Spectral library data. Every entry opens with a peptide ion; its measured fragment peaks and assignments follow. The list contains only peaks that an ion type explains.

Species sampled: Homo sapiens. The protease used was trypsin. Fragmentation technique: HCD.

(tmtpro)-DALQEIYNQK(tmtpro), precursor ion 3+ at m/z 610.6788
136.08 <62> immonium Y;
230.11 <3> internal QE-CO;
240.10 <3> internal QE-H2O;
242.15 <4> internal LQ;
258.11 <18> internal QE;
278.11 <6> internal YN;
281.68 <4> y2-NH3++;
305.21 <14> intact tag;
420.24 <19> b1;
451.32 <54> y1;
463.28 <4> a2;
491.28 <88> b2;
561.37 <4> y2-H2O;
562.35 <12> y2-NH3;
576.37 <11> a3;
579.38 <20> y2;
604.36 <98> b3;
675.40 <3> y3-H2O;
676.39 <11> y3-NH3;
693.42 <29> y3;
704.42 <5> a4;
732.42 <59> b4;
833.47 <14> a5;
839.46 <14> y4-NH3;
844.43 <4> b5-NH3;
856.48 <20> y4;
861.46 <100> b5;
946.55 <4> a6;
974.54 <10> b6
P(correct): 99%